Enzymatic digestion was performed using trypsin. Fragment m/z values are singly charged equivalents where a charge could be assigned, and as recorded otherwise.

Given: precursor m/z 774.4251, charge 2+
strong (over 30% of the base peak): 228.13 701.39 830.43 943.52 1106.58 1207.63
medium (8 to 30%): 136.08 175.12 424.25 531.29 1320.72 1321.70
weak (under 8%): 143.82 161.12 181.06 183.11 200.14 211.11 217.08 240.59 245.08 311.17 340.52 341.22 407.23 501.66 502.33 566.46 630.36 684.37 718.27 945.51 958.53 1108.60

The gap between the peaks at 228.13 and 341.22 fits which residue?
The difference is 113.09, which corresponds to leucine or isoleucine (L/I), residue mass 113.08.

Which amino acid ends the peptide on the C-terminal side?
R (arginine).

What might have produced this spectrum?
LNLTYIEAVNLER
Match probability: 99%

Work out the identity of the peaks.
- 136.08: immonium Y
- 175.12: y1
- 200.14: a2
- 211.11: b2-17
- 228.13: b2
- 341.22: b3
- 531.29: y4
- 630.36: y5
- 684.37: y6-17
- 701.39: y6
- 830.43: y7
- 943.52: y8
- 1106.58: y9
- 1207.63: y10
- 1320.72: y11

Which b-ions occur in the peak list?
b2 and b3.

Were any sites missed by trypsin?
No site was missed.

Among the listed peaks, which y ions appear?
y1, y4, y5, y6, y7, y8, y9, y10 and y11.

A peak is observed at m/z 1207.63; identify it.
Ion: y10. m/z: 1207.63. Corresponds to the last 10 residues (TYIEAVNLER), charge 1+.